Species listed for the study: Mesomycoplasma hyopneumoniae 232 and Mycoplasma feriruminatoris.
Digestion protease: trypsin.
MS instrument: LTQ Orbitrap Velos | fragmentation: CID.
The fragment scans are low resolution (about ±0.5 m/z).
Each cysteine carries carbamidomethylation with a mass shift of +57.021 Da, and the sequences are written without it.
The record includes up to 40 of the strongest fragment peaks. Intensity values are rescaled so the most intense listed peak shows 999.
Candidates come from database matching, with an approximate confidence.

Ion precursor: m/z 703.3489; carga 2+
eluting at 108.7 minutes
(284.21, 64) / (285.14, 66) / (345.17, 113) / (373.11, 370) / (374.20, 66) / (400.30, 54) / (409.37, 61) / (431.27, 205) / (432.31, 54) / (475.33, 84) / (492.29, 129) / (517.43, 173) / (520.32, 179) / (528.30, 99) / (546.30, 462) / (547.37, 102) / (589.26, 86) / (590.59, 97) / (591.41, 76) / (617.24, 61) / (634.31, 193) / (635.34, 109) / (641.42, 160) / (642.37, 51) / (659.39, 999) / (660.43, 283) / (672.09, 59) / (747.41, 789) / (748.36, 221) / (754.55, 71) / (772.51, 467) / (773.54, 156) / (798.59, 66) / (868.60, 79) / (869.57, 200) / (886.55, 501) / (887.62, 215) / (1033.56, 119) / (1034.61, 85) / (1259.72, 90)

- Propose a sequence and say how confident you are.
  [-17.0265]-QNFFNILDFHK
Confidence: very strong

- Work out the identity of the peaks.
  284.21 y2, 345.17 a3, 373.11 b3, 374.20 b3 13C, 431.27 y3, 432.31 y3 13C, 492.29 a4, 517.43 y8²⁺, 520.32 b4, 528.30 y4-H2O, 546.30 y4, 547.37 y4 13C, 617.24 b5-NH3, 634.31 b5, 641.42 y5-H2O, 659.39 y5, 660.43 y5 13C, 747.41 b6, 748.36 b6 13C, 754.55 y6-H2O, 772.51 y6, 773.54 y6 13C, 868.60 y7-H2O, 869.57 y7-NH3, 886.55 y7, 887.62 y7 13C, 1033.56 y8, 1034.61 y8 13C, 1259.72 b10